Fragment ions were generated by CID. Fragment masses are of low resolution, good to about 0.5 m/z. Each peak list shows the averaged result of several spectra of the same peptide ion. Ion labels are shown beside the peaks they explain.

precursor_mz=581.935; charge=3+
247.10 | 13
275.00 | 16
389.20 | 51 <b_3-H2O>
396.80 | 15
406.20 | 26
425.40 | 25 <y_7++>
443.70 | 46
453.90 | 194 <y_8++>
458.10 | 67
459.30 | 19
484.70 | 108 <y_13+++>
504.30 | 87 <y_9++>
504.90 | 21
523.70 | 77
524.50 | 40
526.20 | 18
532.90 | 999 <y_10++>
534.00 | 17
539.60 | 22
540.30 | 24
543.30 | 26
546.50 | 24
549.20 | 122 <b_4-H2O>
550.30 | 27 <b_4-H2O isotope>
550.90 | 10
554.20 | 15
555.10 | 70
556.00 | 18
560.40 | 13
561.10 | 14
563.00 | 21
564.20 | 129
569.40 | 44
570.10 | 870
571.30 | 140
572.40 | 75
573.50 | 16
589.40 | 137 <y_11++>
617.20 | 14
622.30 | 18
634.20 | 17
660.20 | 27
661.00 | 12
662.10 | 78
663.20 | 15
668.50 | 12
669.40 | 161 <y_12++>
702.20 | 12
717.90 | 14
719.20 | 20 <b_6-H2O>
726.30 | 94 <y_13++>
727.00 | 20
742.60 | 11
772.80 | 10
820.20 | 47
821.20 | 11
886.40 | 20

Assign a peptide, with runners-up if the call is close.
EYNC(+57.02)LGTGGGLYHFR
Reliability: very strong, 99%